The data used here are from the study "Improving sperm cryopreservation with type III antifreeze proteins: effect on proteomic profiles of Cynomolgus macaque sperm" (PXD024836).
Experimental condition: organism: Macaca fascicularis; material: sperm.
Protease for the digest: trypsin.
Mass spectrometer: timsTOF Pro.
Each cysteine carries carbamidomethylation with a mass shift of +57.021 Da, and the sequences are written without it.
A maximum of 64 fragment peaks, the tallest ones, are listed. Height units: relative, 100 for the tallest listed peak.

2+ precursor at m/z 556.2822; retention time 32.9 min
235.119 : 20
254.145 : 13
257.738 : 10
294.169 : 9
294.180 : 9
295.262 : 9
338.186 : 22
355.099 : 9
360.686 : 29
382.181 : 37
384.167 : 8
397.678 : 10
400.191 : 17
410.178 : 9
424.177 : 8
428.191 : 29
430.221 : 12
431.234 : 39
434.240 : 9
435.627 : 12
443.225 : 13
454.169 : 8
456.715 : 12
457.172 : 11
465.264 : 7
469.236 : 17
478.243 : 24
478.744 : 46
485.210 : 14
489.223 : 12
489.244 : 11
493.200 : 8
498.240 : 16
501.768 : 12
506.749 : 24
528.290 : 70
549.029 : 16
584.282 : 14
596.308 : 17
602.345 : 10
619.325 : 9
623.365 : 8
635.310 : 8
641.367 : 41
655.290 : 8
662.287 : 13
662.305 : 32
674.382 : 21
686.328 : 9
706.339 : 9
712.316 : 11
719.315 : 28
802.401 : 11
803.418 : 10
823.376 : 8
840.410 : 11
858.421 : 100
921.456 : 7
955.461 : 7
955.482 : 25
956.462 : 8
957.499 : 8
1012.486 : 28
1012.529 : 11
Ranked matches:
* VGPGCLPHFK	very high, 99%
Formula: C51H78N14O12S; Termini: one end was not made by the enzyme; Order taken from the database: G4-C5, F9-K10
Matched peaks: 254.145 is b3 | 294.180 is y2 | 382.181 is PHF internal | 428.191 is PGCL internal | 431.234 is y3 | 478.243 is y8++ | 498.240 is y9-NH3++ | 506.749 is y9++ | 528.290 is y4 | 584.282 is b6 | 641.367 is y5 | 662.305 is PGCLPH internal | 858.421 is y7 | 955.482 is y8 | 1012.486 is y9